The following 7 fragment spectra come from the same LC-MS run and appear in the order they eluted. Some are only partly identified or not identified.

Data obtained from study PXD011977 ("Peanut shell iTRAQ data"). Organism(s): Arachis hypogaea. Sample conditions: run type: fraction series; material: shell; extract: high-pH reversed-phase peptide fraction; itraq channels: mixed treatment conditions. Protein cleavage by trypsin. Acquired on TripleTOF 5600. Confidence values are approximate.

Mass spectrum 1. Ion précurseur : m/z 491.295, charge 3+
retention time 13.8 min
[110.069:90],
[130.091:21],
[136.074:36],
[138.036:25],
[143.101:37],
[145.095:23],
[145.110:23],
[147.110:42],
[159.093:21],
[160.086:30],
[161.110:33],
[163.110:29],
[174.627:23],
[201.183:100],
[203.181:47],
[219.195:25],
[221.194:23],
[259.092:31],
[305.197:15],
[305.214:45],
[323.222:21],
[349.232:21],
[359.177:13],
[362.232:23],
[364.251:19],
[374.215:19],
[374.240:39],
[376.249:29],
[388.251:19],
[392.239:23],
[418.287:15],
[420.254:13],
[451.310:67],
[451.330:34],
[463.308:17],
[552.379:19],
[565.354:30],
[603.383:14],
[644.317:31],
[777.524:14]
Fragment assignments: no assignments
Call: not identified
Observed mass: 1470.863 Da

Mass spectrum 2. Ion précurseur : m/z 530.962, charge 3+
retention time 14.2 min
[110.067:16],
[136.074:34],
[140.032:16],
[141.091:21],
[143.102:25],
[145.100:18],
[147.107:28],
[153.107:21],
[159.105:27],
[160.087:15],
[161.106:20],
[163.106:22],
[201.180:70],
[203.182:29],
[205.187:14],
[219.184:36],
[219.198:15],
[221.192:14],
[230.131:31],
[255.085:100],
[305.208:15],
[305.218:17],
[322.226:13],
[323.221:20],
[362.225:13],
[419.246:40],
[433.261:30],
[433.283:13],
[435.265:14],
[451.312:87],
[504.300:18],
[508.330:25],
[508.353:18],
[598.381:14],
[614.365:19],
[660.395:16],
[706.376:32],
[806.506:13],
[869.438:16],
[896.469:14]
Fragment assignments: y1 +K[+304.2054] (451.312); y2 +F (598.381); b2 +[+304.2054]-QA (504.300); y4-H2O^2+ (419.246)
Call: [+304.2054]-QAMTQEFK[+304.2054], probability 25%
Observed mass: 1589.864 Da

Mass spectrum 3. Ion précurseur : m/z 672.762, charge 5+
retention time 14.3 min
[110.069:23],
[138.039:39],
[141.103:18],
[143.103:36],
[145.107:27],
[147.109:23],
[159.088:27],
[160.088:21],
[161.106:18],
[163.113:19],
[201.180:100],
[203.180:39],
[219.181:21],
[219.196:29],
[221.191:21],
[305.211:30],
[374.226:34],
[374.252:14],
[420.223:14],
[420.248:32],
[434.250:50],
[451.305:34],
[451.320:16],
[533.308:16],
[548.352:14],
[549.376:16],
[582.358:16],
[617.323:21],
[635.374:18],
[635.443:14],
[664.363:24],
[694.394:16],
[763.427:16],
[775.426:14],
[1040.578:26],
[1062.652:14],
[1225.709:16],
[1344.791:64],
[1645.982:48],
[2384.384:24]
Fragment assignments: no assignments
Call: unknown
Observed mass: 3358.774 Da

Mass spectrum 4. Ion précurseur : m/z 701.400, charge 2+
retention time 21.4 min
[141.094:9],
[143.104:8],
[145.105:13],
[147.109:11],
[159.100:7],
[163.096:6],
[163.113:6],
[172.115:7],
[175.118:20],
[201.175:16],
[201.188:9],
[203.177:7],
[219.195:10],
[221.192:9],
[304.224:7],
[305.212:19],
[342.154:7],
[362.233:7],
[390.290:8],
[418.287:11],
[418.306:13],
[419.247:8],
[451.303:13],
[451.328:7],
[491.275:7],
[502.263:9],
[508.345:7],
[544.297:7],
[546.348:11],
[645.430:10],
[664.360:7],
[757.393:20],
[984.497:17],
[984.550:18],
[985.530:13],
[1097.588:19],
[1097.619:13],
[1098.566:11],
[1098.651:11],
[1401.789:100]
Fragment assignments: y1 +R (175.118); y6 (757.393); y9 +GAV (984.497); b3 +[+304.2054]-LGA (546.348); b4 +V (645.430); b8 (1098.651); intact tag (305.212)
Call: [+304.2054]-LGAVPENLER, probability 80%
Observed mass: 1400.785 Da

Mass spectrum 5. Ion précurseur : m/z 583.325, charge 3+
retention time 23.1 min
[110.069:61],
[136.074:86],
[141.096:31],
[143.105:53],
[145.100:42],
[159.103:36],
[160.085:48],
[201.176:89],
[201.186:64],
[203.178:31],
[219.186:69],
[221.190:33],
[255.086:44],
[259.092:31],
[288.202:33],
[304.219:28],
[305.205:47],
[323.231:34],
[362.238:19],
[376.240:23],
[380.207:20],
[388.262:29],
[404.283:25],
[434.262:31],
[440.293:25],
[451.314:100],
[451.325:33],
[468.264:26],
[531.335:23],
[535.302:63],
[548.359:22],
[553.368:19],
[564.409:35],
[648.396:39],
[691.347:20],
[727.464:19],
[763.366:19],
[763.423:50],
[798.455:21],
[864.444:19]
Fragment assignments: no assignments
Call: no confident match
Observed mass: 1746.953 Da

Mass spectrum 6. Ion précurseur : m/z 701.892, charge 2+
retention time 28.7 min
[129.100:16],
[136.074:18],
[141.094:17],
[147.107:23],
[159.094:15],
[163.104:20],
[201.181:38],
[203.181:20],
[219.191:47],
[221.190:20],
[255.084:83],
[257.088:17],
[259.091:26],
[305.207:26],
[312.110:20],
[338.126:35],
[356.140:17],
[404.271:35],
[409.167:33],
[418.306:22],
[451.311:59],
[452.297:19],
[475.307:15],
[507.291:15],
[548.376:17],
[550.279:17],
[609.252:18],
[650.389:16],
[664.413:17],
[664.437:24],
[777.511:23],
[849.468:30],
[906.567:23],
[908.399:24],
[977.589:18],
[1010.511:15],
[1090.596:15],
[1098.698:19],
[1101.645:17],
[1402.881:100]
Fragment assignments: no assignments
Call: no reliable match
Observed mass: 1401.769 Da

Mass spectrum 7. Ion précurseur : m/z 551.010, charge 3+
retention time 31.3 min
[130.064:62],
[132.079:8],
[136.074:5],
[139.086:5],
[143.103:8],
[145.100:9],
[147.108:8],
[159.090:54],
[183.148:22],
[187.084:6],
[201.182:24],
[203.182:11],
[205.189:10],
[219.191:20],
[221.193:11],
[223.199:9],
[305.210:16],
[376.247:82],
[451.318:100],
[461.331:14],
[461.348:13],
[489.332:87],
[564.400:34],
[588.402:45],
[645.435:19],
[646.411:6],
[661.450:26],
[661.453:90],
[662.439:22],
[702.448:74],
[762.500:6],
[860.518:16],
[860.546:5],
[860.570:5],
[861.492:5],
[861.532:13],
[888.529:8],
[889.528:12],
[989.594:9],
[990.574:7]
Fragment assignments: no assignments
Call: no reliable match
Observed mass: 1650.008 Da